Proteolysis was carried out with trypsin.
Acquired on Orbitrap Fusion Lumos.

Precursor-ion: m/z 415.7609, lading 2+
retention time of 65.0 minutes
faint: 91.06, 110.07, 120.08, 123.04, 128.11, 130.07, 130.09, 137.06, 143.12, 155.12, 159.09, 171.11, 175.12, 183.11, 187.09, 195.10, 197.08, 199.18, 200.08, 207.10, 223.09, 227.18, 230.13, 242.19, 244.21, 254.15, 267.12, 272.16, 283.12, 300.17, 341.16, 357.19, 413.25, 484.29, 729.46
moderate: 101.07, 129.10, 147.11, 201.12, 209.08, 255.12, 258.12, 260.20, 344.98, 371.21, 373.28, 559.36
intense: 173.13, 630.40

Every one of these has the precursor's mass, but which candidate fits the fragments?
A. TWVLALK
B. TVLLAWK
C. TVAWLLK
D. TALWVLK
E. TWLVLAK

Answer C: TVAWLLK.

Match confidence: confident, 99%
Ions assigned: 129.10 = y1-18 | 130.09 = y1-17 | 143.12 = internal-VA-28 | 147.11 = y1 | 159.09 = imm. W | 171.11 = internal-VA | 173.13 = a2 | 183.11 = b2-18 | 199.18 = internal-LL-28 | 201.12 = b2 | 227.18 = internal-LL | 230.13 = internal-AW-28 | 242.19 = y2-18 | 254.15 = b3-18 | 258.12 = internal-AW | 260.20 = y2 | 272.16 = b3 | 300.17 = internal-WL | 357.19 = internal-VAW | 371.21 = internal-AWL | 373.28 = y3 | 413.25 = internal-WLL | 484.29 = internal-AWLL | 559.36 = y4 | 630.40 = y5 | 729.46 = y6